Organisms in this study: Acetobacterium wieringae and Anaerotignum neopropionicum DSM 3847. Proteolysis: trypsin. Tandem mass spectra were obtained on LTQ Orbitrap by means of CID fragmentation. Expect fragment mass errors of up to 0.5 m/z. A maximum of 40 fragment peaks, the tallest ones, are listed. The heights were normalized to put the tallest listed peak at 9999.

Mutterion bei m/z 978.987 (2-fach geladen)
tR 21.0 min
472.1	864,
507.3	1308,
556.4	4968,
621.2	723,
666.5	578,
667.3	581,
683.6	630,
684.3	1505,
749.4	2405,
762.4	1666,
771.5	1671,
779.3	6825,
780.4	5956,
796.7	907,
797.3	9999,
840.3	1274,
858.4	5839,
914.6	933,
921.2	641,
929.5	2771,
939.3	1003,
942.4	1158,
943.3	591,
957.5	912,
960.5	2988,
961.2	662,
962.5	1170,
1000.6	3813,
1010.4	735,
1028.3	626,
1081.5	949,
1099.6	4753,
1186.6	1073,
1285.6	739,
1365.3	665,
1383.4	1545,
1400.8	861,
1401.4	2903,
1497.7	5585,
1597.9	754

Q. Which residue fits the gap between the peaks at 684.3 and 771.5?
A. A gap of 87.2 fits serine (S), residue mass 87.0.

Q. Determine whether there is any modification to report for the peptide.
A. No, none to report.

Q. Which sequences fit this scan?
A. STAAEPDSVVAASSQPVAGGR, high, 99%

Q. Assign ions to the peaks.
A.
y6: 556.4
y7: 684.3
y8: 771.5
y10: 929.5
y11: 1000.6
y12: 1099.6
y14: 1285.6
y15: 1400.8
y16: 1497.7
y16++: 749.4
b10: 957.5
b13: 1186.6
b17: 1597.9
y7-H2O: 666.5
y7-NH3: 667.3
b9-H2O: 840.3
b10-H2O: 939.3
b11-H2O: 1010.4
b12-H2O: 1081.5
y9 or b9: 858.4